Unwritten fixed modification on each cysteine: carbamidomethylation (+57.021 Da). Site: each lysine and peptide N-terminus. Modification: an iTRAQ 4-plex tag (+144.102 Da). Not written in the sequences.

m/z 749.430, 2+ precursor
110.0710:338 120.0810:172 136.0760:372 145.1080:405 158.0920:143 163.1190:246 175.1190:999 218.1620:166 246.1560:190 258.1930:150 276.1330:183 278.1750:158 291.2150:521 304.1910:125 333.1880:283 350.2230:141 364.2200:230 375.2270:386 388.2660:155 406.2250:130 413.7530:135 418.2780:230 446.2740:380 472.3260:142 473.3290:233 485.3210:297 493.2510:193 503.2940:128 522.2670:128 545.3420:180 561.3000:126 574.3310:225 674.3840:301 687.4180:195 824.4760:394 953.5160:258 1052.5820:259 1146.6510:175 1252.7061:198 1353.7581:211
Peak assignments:
  175.12 y1
  503.29 y5
  574.33 y6
  687.42 y7
  824.48 y8
  953.52 y9
  1052.58 y10
  1252.71 y12
  246.16 b1
  333.19 b2
  446.27 b3
  545.34 b4
  674.38 b5
  406.23 b6^2
  158.09 y1-NH3
  218.16 a1
  418.28 a3
  110.07 imm H
  145.11 tag ion
ID: TSLVEHLAAVTGR
Certainty: 0.99
Modified residues: only the fixed ones
Monoisotopic mass: 1496.8433 Da
Share of listed intensity explained: 55%
Bond coverage: 9 of 12
Observed mass: 1496.845 Da
Order not shown by the fragments: A9-G12

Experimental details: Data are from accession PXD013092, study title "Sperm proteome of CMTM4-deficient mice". The sample was prepared from Mus musculus. Digested with trypsin. Instrument used: Q Exactive.